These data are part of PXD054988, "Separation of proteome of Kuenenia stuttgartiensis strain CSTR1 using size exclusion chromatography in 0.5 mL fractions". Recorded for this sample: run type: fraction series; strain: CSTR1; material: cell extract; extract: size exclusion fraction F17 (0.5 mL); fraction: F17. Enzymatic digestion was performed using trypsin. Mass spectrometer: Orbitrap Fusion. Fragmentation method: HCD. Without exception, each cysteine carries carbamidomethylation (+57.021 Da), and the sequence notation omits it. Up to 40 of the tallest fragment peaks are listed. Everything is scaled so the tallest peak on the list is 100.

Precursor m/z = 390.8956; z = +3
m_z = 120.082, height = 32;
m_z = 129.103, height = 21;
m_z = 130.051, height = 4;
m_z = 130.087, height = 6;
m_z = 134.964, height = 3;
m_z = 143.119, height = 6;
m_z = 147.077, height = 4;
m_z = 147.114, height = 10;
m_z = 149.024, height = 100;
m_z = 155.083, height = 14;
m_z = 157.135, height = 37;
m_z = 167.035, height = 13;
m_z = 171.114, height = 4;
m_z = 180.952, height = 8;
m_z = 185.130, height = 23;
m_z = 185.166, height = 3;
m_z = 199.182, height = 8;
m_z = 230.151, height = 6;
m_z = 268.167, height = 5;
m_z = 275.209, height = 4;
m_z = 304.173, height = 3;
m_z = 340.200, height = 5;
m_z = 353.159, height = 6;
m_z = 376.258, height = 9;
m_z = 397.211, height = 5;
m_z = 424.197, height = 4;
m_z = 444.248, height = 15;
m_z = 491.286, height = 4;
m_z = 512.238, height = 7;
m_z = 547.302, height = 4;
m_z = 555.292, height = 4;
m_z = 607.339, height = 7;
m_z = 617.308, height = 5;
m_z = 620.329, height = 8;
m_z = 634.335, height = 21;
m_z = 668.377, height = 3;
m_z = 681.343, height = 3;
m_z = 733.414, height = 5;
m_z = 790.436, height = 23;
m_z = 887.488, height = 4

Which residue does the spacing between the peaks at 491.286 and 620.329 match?
That is a gap of 129.043, so it matches glutamate (E) (residue mass 129.043).

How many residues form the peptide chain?
It contains 11 residues.

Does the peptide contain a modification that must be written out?
No, none.

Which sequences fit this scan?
{"ALVPGIEDTKK": "confident"}

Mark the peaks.
- 147.114: y1
- 275.209: y2
- 376.258: y3
- 491.286: y4
- 620.329: y5
- 733.414: y6
- 790.436: y7
- 887.488: y8
- 444.248: y8(2+)
- 185.130: b2
- 129.103: y1-18
- 130.087: y1-17
- 157.135: a2
- 268.167: internal PGI
- 397.211: internal PGIE
- 512.238: internal PGIED

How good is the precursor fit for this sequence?
Calculated m/z 390.8958 implies an error of -0.5 ppm.

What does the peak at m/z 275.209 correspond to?
m/z: 275.209 | Ion: y2 | Description: the last 2 residues (KK), charge 1+